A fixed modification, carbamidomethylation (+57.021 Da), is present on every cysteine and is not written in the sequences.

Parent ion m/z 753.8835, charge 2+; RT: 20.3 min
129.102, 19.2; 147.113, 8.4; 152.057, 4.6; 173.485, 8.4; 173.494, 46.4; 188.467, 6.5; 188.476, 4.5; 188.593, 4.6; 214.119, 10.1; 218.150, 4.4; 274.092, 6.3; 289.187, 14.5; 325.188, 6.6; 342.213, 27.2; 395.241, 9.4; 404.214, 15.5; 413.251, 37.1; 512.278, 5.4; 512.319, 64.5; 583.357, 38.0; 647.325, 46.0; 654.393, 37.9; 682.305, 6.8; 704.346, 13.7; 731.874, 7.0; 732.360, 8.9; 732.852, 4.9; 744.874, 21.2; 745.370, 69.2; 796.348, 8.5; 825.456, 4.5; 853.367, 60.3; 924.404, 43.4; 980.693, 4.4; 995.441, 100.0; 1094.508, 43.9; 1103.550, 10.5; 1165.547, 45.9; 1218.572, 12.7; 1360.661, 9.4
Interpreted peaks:
- y1-18, 129.102
- y1, 147.113
- b2, 214.119
- y2, 218.150
- y3, 289.187
- b3-17, 325.188
- b3, 342.213
- b4-18, 395.241
- y4, 404.214
- b4, 413.251
- b5, 512.319
- b6, 583.357
- y13^2, 647.325
- b7, 654.393
- y6, 682.305
- y14^2, 704.346
- precursor-18^2, 744.874
- precursor-17^2, 745.370
- y7, 796.348
- b9, 825.456
- y8, 853.367
- y9, 924.404
- y10, 995.441
- y11, 1094.508
- b11, 1103.550
- y12, 1165.547
- b12, 1218.572
- b14, 1360.661
Assignment: VNKAVAAGNYDDAAK
Estimated confidence: 99%
Alternatives: none
Modifications: none; Chemical formula: C64H103N19O23; Bonds covered: 13 of 14; Precursor neutral mass: 1505.752 Da; Order not fixed by the main ion series: Y10-D11

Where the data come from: The protease here was trypsin. Mass spectrometer: Orbitrap Fusion. Fragmentation method: HCD.